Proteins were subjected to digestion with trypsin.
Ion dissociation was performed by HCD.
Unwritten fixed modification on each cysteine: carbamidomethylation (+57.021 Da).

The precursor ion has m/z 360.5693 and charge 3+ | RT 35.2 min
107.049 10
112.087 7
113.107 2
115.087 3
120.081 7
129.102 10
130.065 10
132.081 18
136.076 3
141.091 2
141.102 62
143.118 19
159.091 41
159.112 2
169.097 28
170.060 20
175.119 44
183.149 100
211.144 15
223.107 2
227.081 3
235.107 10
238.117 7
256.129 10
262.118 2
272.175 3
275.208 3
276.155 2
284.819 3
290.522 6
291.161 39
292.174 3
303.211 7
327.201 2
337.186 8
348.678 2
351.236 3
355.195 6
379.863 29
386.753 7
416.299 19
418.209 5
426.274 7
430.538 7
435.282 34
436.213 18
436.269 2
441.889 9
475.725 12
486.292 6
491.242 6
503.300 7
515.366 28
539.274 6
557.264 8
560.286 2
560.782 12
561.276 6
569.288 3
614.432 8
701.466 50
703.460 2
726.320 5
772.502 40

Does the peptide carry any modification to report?
No, there is none to report.

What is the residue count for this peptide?
Residue count: 10.

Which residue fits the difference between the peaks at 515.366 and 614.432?
The residue mass of valine (V) is 99.068, which matches the gap of 99.066.

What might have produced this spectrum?
1. PIPASVVLKR [firm, 99%]

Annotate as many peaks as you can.
a2	183.15
int PA-CO	141.10
y6	701.47
y1	175.12
y7	772.50
y8(2+)	435.28
y4	515.37
int PA	169.10
y3	416.30
b2	211.14
int PAS	256.13
y5	614.43
y8-H2O(2+)	426.27
Imm-R-NH3	112.09
y7(2+)	386.75
y2	303.21
int PAS-H2O	238.12
y8(3+)	290.52
int PASV	355.20
y6(2+)	351.24